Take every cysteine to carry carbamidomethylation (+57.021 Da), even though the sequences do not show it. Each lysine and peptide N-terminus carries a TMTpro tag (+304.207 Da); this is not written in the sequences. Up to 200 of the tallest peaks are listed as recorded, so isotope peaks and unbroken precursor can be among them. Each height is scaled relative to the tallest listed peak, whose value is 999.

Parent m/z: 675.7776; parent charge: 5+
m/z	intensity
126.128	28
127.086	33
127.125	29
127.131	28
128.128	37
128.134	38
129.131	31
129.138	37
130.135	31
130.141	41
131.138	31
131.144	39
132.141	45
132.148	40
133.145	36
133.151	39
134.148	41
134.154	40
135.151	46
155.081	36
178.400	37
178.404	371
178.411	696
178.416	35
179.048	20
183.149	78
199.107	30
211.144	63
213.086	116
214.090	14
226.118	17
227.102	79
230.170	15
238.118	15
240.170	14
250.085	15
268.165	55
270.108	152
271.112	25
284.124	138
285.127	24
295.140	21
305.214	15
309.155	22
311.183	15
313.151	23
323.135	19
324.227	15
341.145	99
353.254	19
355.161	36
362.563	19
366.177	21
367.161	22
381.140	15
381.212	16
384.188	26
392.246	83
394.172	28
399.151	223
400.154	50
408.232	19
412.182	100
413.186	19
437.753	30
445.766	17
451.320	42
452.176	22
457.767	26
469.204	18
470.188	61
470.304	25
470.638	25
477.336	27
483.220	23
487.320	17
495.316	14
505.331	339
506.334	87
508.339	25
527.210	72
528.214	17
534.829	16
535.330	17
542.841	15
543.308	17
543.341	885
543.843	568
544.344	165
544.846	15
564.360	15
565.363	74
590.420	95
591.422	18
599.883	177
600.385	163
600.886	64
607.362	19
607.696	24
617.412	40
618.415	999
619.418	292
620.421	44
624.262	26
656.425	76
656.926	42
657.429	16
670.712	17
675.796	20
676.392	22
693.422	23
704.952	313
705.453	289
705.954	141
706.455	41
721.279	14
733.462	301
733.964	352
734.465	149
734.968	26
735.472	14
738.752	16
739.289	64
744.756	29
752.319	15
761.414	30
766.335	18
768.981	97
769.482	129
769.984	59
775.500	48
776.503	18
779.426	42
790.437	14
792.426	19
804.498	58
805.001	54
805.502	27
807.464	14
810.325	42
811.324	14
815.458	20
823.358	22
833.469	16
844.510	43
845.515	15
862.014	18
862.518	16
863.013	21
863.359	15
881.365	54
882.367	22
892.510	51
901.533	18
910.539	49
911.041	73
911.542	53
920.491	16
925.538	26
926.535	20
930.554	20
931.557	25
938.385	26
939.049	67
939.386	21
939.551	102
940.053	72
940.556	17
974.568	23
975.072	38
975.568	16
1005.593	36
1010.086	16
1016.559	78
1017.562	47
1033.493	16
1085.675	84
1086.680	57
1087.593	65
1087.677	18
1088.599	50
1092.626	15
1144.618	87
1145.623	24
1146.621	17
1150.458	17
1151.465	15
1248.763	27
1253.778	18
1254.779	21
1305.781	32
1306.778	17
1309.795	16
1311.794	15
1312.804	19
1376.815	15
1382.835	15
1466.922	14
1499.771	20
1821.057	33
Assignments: 451.320 y1; 775.500 y4; 1085.675 y7; 543.341 y7^2; 362.563 y7^3; 599.883 y8^2; 656.425 y9^2; 704.952 y10^2; 470.304 y10^3; 733.462 y11^2; 768.981 y12^2; 804.498 y13^2; 862.014 y14^2; 910.539 y15^2; 607.362 y15^3; 939.049 y16^2; 974.568 y17^2; 1010.086 y18^2; 392.246 b1; 505.331 b2; 618.415 b3; 844.510 b5; 901.533 b6; 1016.559 b7; 1087.593 b8; 1144.618 b9; 534.829 y7-NH3^2; 487.320 b2-H2O; 477.336 a2; 590.420 a3; 127.086 int. GP-CO; 155.081 int. GP; 183.149 int. IP-CO; 199.107 int. PE-CO; 211.144 int. IP; 213.086 int. PD; 226.118 int. PQ; 227.102 int. PE; 268.165 int. GPL; 270.108 int. GPD; 284.124 int. PEG; 311.183 int. PGR; 324.227 int. LIP; 341.145 int. DAGP; 355.161 int. PDAA; 399.151 int. PEGD; 408.232 int. PGRP; 412.182 int. PDAAG; 470.188 int. PEGDA; 527.210 int. PEGDAG; 305.214 whole tag; 126.128 reporter; 127.125 reporter; 127.131 reporter; 128.128 reporter; 128.134 reporter; 129.131 reporter; 129.138 reporter; 130.135 reporter; 130.141 reporter; 131.138 reporter; 131.144 reporter; 132.141 reporter; 132.148 reporter; 133.145 reporter; 133.151 reporter; 134.148 reporter; 134.154 reporter; 135.151 reporter; 214.090 int. PD isotope; 271.112 int. GPD isotope; 285.127 int. PEG isotope; 400.154 int. PEGD isotope; 413.186 int. PDAAG isotope; 470.638 y10^3 isotope; 506.334 b2 isotope; 528.214 int. PEGDAG isotope; 535.330 y7-NH3^2 isotope; 543.843 y7^2 isotope; 544.344 y7^2 2nd isotope; 544.846 y7^2 3rd isotope; 591.422 a3 isotope; 600.385 y8^2 isotope; 600.886 y8^2 2nd isotope; 607.696 y15^3 isotope; 619.418 b3 isotope; 620.421 b3 2nd isotope; 656.926 y9^2 isotope; 657.429 y9^2 2nd isotope; 705.453 y10^2 isotope; 705.954 y10^2 2nd isotope; 706.455 y10^2 3rd isotope; 733.964 y11^2 isotope; 734.465 y11^2 2nd isotope; 734.968 y11^2 3rd isotope; 769.482 y12^2 isotope; 769.984 y12^2 2nd isotope; 776.503 y4 isotope; 805.001 y13^2 isotope; 805.502 y13^2 2nd isotope; 845.515 b5 isotope; 862.518 y14^2 isotope; 863.013 y14^2 2nd isotope; 911.041 y15^2 isotope; 911.542 y15^2 2nd isotope; 939.551 y16^2 isotope; 940.053 y16^2 2nd isotope; 940.556 y16^2 3rd isotope; 975.072 y17^2 isotope; 975.568 y17^2 2nd isotope; 1017.562 b7 isotope; 1086.680 y7 isotope; 1087.677 y7 2nd isotope; 1088.599 b8 isotope; 1145.623 b9 isotope; 1146.621 b9 2nd isotope
Proposed sequence: SLIPEGDAGPDAAGPDAAGPLLPGRPQVK
Reliability: very strong
Theoretical neutral mass: 3373.8491 Da | Intensity explained: 77% | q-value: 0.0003 | Protein's organism: Homo sapiens | Peptide ends: one end was not made by the enzyme | Order not fixed by the main ion series: P4-E5, P10-D11, P23-R25, P26-V28

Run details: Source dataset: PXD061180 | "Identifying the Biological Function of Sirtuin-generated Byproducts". Organism: Homo sapiens. Conditions of this sample: strain: HCT116; material: cell lysate; extract: soluble fraction after 48-58 °C heat gradient; multiplexed treatments: water control, O-acetyl-ADP-ribose, ADP-ribose, nicotinamide, NAD, AMP (1 mM each). The protease used was trypsin. Fragmentation: HCD; instrument: Orbitrap Fusion Lumos.